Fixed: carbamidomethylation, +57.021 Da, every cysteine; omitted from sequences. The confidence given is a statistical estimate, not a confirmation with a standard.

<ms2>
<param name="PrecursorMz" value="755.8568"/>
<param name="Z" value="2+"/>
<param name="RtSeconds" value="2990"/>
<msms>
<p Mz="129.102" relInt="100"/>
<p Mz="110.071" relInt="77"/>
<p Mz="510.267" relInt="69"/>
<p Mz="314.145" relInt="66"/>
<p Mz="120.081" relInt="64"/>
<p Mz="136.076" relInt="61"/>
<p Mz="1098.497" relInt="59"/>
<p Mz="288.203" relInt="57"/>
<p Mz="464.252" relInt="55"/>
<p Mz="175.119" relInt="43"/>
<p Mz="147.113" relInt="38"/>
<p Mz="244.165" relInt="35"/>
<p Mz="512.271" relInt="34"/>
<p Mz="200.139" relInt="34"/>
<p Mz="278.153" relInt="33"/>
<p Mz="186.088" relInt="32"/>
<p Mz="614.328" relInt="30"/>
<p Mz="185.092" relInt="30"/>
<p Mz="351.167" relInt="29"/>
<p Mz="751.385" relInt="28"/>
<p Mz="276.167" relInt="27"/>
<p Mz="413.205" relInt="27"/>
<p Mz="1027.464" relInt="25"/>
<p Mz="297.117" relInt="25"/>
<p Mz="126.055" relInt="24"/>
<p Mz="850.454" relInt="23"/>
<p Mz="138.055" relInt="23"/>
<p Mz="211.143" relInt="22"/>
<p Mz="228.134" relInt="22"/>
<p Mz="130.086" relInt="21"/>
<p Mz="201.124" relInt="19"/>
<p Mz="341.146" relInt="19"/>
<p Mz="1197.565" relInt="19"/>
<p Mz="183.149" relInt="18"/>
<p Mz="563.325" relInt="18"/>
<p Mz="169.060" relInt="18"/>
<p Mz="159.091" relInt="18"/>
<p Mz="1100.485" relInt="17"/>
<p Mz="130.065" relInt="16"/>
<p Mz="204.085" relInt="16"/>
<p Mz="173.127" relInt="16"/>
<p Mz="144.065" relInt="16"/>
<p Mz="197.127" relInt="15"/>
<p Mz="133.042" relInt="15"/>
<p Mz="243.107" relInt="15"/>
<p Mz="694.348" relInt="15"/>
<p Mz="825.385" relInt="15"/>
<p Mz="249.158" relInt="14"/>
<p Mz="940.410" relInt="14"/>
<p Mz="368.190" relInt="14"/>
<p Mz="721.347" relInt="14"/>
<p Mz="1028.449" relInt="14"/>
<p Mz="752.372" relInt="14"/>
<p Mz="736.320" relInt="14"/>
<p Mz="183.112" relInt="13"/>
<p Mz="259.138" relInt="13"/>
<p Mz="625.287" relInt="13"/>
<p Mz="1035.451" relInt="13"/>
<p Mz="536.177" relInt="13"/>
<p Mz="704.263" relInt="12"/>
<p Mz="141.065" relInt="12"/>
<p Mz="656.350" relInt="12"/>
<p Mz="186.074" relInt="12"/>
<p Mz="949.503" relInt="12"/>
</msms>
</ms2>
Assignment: ANQVASDMMVSVMK
Posterior probability: 0.99
Also possible: none
PTMs: none; Chemical formula: C61H107N17O21S3; Calculated mass: 1509.6990 Da; Precursor error: +0.1 ppm; Backbone bonds with an ion: 9 of 13; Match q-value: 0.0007; Protein: Uncharacterized protein (JEQ12_019975, A0A6P3TAY9); Location: 340-353; Species: Ovis aries; Termini: one end was not made by the enzyme
Ion assignments: 147.113 -> y1, 278.153 -> y2, 464.252 -> y4, 563.325 -> y5, 413.205 -> y7^2, 1027.464 -> y9, 1098.497 -> y10, 1197.565 -> y11, 186.088 -> b2, 314.145 -> b3, 129.102 -> y1-18, 130.086 -> y1-17, 169.060 -> b2-17, 297.117 -> b3-17

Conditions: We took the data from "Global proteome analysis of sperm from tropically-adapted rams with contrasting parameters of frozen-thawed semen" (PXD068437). The sample is from Ovis aries. Sample conditions: strain: hair sheep. The digestion used trypsin. What were the spectra measured on? Q Exactive Plus.